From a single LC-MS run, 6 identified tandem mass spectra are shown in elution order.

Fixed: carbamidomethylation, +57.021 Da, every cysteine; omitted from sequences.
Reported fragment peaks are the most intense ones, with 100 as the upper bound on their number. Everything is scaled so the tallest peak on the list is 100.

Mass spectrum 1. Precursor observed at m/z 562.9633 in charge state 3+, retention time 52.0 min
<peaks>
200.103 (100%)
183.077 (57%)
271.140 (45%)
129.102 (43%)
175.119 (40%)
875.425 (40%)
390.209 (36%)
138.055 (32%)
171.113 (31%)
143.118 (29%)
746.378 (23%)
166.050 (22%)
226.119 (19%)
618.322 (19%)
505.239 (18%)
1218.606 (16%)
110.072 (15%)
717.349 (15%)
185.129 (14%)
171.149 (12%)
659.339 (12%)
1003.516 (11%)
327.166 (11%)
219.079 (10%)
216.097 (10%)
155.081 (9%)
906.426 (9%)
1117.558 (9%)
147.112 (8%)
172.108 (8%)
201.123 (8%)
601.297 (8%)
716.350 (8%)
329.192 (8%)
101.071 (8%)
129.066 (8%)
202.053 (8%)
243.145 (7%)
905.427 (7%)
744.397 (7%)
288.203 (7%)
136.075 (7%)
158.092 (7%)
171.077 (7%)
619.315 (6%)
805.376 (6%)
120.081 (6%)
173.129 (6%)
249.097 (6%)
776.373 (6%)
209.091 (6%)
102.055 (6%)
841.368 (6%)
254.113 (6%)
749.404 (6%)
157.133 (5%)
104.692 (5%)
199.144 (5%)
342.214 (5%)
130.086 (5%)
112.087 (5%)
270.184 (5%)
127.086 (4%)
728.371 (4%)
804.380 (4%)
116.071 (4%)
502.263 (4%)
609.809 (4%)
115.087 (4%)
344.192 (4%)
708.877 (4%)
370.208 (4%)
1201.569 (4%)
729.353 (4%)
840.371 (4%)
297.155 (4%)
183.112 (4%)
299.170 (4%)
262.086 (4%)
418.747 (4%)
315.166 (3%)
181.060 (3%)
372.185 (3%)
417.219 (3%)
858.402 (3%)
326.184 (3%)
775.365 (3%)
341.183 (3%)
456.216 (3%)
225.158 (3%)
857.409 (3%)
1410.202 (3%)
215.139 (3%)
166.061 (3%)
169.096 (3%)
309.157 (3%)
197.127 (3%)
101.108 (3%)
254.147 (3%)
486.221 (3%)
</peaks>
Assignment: AQAVVTNKEQLDSQR 99%
PTMs: none
Molecular formula: C69H119N23O26
Error: -0.9 ppm
Cleavages seen: 12 of 14
Peak labels: 175.12 = y1 | 390.21 = y3 | 505.24 = y4 | 618.32 = y5 | 746.38 = y6 | 875.43 = y7 | 1003.52 = y8 | 502.26 = y8^2 | 1117.56 = y9 | 1218.61 = y10 | 609.81 = y10^2 | 659.34 = y11^2 | 708.88 = y12^2 | 744.40 = y13^2 | 200.10 = b2 | 271.14 = b3 | 370.21 = b4 | 158.09 = y1-17 | 601.30 = y5-17 | 728.37 = y6-18 | 729.35 = y6-17 | 857.41 = y7-18 | 858.40 = y7-17 | 183.08 = b2-17 | 254.11 = b3-17 | 172.11 = a2 | 243.15 = a3 | 342.21 = a4 | 143.12 = int AV-28 | 171.11 = int AV | 171.15 = int VV-28 | 173.13 = int VT-28 | 183.11 = int VT-18 | 199.14 = int VV | 201.12 = int VT | 216.10 = int TN | 270.18 = int AVV | 297.16 = int VTN-18 | 299.17 = int QAV | 315.17 = int VTN | 326.18 = int TNK-18 | 344.19 = int TNK | 372.19 = int NKE | 486.22 = int EQLD | 101.07 = immonium Q | 101.11 = immonium K | 102.06 = immonium E | 112.09 = immonium R-17

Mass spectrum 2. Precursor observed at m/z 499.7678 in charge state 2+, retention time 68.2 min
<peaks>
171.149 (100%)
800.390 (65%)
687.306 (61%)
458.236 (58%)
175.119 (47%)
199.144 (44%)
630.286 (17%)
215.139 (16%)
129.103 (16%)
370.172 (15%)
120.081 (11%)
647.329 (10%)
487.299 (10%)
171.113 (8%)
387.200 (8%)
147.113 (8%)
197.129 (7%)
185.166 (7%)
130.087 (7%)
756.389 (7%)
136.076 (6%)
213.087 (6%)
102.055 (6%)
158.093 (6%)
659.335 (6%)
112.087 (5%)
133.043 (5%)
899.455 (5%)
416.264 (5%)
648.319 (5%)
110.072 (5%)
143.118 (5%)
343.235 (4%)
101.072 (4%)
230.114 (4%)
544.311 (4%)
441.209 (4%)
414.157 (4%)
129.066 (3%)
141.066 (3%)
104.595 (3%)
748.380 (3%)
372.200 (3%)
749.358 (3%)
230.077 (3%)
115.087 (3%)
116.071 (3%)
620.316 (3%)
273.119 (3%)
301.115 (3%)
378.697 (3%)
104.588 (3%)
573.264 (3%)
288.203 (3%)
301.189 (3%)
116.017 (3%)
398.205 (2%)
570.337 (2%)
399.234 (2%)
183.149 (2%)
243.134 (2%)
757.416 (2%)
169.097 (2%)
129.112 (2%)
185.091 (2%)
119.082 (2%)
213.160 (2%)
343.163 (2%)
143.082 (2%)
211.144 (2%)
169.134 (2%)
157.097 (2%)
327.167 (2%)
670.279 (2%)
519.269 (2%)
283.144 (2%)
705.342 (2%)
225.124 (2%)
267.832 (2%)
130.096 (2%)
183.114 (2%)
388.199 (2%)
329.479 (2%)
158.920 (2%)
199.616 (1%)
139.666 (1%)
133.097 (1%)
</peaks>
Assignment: VVLGGDAPDR 99%
PTMs: none
Molecular formula: C42H71N13O15
Error: +1.8 ppm
Cleavages seen: 8 of 9
Peak labels: 175.12 = y1 | 387.20 = y3 | 458.24 = y4 | 573.26 = y5 | 630.29 = y6 | 687.31 = y7 | 800.39 = y8 | 899.46 = y9 | 199.14 = b2 | 158.09 = y1-17 | 273.12 = y2-17 | 370.17 = y3-17 | 441.21 = y4-17 | 670.28 = y7-17 | 171.15 = a2 | 143.12 = int LG-28 | 169.10 = int AP | 171.11 = int LG | 185.09 = int PD-28 | 185.17 = int VL-28 | 213.09 = int PD | 213.16 = int VL | 230.08 = int GGD | 301.12 = int GGDA | 343.16 = int LGGD | 112.09 = immonium R-17 | 129.11 = immonium R
Apparently also in the isolation window: TNRFETTCAQLR, 3+, precursor 499.58. Ions: 288.20 = y2 | 372.20 = b3 | 416.26 = y3 | 487.30 = y4 | 519.27 = b4 | 647.33 = y5 | 748.38 = y6 | 749.36 = b6

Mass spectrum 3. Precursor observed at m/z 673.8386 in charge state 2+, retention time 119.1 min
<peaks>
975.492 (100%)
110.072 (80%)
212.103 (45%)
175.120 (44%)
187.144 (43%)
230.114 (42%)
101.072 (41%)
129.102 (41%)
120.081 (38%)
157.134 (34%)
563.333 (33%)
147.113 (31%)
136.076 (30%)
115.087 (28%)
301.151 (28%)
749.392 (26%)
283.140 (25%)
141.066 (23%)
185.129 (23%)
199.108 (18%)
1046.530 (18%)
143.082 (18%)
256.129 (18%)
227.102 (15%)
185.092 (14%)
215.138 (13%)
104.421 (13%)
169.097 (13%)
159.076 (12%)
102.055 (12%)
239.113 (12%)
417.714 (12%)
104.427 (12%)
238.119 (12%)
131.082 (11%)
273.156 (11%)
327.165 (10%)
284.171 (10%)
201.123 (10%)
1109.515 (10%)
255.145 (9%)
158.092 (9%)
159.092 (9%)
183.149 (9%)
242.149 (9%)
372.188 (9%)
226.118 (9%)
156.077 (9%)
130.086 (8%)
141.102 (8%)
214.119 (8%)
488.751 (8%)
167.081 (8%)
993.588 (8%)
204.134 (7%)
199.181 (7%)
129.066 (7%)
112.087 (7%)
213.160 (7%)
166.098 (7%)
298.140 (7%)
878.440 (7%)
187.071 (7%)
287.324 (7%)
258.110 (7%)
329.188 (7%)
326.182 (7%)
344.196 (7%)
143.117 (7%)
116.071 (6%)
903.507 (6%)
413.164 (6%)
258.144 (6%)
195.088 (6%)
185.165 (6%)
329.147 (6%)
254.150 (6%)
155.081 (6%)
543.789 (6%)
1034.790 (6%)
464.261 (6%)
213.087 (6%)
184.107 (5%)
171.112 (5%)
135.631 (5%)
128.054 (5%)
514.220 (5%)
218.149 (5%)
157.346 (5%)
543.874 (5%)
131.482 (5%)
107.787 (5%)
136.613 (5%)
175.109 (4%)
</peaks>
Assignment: ASAAAPEADVAAFR 99%
PTMs: none
Molecular formula: C58H91N17O20
Error: +0.0 ppm
Cleavages seen: 9 of 13
Peak labels: 175.12 = y1 | 464.26 = y4 | 563.33 = y5 | 749.39 = y7 | 878.44 = y8 | 975.49 = y9 | 1046.53 = y10 | 159.08 = b2 | 230.11 = b3 | 301.15 = b4 | 372.19 = b5 | 158.09 = y1-17 | 141.07 = b2-18 | 212.10 = b3-18 | 283.14 = b4-18 | 131.08 = a2 | 273.16 = a4 | 344.20 = a5 | 214.12 = int AAA | 242.15 = int VAA | 298.14 = int APE | 102.06 = immonium E | 112.09 = immonium R-17 | 120.08 = immonium F

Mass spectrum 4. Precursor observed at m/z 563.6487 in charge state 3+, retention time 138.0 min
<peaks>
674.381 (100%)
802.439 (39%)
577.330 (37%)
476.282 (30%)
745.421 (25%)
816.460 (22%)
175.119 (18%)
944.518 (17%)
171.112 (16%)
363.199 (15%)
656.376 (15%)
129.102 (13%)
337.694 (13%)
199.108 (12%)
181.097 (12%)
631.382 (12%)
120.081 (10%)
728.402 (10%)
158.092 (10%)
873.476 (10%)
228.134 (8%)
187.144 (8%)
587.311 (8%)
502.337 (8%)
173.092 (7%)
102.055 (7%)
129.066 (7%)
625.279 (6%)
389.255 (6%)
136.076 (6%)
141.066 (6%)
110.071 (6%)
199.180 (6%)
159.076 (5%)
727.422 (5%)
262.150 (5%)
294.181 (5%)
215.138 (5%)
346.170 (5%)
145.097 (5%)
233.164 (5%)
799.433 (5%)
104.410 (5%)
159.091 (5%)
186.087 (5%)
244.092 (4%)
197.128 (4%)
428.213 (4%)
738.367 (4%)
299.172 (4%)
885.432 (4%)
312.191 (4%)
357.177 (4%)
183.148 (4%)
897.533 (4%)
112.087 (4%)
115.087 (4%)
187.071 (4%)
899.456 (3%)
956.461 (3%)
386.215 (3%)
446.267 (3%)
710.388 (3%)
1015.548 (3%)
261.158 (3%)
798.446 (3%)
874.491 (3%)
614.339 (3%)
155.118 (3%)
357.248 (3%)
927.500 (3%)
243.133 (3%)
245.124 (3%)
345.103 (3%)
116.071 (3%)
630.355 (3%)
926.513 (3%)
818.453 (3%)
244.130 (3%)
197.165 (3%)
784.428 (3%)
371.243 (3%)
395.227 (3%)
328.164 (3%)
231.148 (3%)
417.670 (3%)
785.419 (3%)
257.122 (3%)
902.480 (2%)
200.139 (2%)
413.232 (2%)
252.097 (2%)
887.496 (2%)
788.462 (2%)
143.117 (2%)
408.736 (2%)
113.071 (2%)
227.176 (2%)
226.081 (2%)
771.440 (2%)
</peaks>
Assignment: KFILENAAGAPTLTSR 99%
PTMs: none
Molecular formula: C75H125N21O23
Error: -0.9 ppm
Cleavages seen: 13 of 15
Peak labels: 175.12 = y1 | 262.15 = y2 | 363.20 = y3 | 476.28 = y4 | 577.33 = y5 | 674.38 = y6 | 337.69 = y6^2 | 802.44 = y8 | 873.48 = y9 | 389.26 = b3 | 502.34 = b4 | 631.38 = b5 | 745.42 = b6 | 816.46 = b7 | 408.74 = b7^2 | 887.50 = b8 | 944.52 = b9 | 1015.55 = b10 | 158.09 = y1-17 | 245.12 = y2-17 | 346.17 = y3-17 | 656.38 = y6-18 | 784.43 = y8-18 | 785.42 = y8-17 | 371.24 = b3-18 | 728.40 = b6-17 | 798.45 = b7-18 | 799.43 = b7-17 | 926.51 = b9-18 | 927.50 = b9-17 | 788.46 = a7 | 129.07 = int AG | 171.11 = int PT-28 | 181.10 = int PT-18 | 186.09 = int NA | 187.14 = int TL-28 | 197.13 = int TL-18 | 199.11 = int PT | 199.18 = int IL-28 | 215.14 = int TL | 226.08 = int EN-18 | 227.18 = int IL | 233.16 = int FI-28 | 243.13 = int LE | 244.09 = int EN | 257.12 = int NAA | 261.16 = int FI | 294.18 = int PTL-18 | 312.19 = int PTL | 357.18 = int LEN | 428.21 = int LENA | 102.06 = immonium E | 112.09 = immonium R-17 | 120.08 = immonium F

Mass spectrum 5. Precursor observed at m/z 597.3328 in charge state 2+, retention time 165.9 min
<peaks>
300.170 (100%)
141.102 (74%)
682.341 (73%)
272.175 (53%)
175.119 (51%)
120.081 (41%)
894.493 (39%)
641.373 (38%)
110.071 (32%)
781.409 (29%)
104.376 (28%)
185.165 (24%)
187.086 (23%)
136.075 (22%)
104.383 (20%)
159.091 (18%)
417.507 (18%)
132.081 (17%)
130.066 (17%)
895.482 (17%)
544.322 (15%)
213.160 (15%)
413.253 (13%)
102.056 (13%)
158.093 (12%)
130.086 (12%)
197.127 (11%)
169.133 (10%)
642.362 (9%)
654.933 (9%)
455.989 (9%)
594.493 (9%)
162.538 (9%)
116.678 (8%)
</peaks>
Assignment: LWIVPSWHR 99%
PTMs: none
Molecular formula: C59H84N16O11
Error: +0.4 ppm
Cleavages seen: 4 of 8
Peak labels: 175.12 = y1 | 682.34 = y5 | 781.41 = y6 | 894.49 = y7 | 300.17 = b2 | 413.25 = b3 | 158.09 = y1-17 | 272.18 = a2 | 169.13 = int VP-28 | 185.17 = int IV-28 | 197.13 = int VP | 213.16 = int IV | 110.07 = immonium H | 159.09 = immonium W

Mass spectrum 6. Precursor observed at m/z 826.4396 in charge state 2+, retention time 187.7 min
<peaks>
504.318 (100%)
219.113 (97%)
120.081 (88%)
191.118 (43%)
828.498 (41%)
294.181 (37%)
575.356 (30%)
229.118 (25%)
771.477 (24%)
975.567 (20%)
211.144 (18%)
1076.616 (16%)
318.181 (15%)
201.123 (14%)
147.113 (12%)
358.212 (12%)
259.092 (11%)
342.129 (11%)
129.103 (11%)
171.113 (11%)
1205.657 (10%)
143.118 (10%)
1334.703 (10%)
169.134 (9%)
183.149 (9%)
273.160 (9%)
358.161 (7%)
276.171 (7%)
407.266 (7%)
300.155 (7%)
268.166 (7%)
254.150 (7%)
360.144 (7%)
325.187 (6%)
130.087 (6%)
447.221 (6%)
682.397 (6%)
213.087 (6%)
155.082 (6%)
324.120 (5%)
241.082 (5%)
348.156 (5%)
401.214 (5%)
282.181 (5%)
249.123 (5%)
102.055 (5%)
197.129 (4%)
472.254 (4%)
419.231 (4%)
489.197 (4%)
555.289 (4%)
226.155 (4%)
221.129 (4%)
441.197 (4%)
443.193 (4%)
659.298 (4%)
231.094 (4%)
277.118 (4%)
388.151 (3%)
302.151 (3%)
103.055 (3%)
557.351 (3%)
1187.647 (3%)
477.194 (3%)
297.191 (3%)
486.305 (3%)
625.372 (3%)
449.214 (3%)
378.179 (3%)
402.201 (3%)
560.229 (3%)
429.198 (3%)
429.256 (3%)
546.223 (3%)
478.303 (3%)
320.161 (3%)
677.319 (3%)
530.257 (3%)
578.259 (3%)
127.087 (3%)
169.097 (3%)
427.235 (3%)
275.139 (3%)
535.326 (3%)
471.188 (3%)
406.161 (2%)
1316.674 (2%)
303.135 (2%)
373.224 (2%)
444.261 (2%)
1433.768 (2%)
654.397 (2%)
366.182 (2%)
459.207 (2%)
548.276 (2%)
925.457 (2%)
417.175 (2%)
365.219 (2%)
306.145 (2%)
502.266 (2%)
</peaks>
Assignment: FAVEETFGPVAPLFK 99%
PTMs: none
Molecular formula: C81H118N16O21
Error: -0.7 ppm
Cleavages seen: 12 of 14
Peak labels: 147.11 = y1 | 294.18 = y2 | 407.27 = y3 | 504.32 = y4 | 575.36 = y5 | 771.48 = y7 | 828.50 = y8 | 975.57 = y9 | 1076.62 = y10 | 1205.66 = y11 | 1334.70 = y12 | 1433.77 = y13 | 219.11 = b2 | 318.18 = b3 | 447.22 = b4 | 677.32 = b6 | 129.10 = y1-18 | 130.09 = y1-17 | 276.17 = y2-18 | 486.31 = y4-18 | 1187.65 = y11-18 | 659.30 = b6-18 | 191.12 = a2 | 419.23 = a4 | 127.09 = int GP-28 | 143.12 = int AV-28 | 155.08 = int GP | 169.10 = int AP | 169.13 = int PV-28 | 171.11 = int AV | 183.15 = int PL-28 | 197.13 = int PV | 201.12 = int VE-28 | 211.14 = int PL | 221.13 = int TF-28 | 229.12 = int VE | 241.08 = int EE-18 | 249.12 = int TF | 254.15 = int GPV | 259.09 = int EE | 268.17 = int PVA | 282.18 = int APL | 300.16 = int AVE | 302.15 = int FGP | 306.15 = int TFG | 325.19 = int GPVA | 358.16 = int VEE | 358.21 = int PLF | 365.22 = int PVAP | 429.20 = int AVEE | 459.21 = int VEET | 478.30 = int PVAPL | 625.37 = int PVAPLF | 102.06 = immonium E | 120.08 = immonium F

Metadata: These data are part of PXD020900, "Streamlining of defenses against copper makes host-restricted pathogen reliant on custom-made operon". The sample material stems from Bordetella bronchiseptica. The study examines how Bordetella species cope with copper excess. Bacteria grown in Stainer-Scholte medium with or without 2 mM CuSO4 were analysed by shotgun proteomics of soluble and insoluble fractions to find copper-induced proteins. Conditions of this sample: material: cells; medium: Stainer-Scholte medium. Digestion was done with trypsin. Spectra from Q Exactive.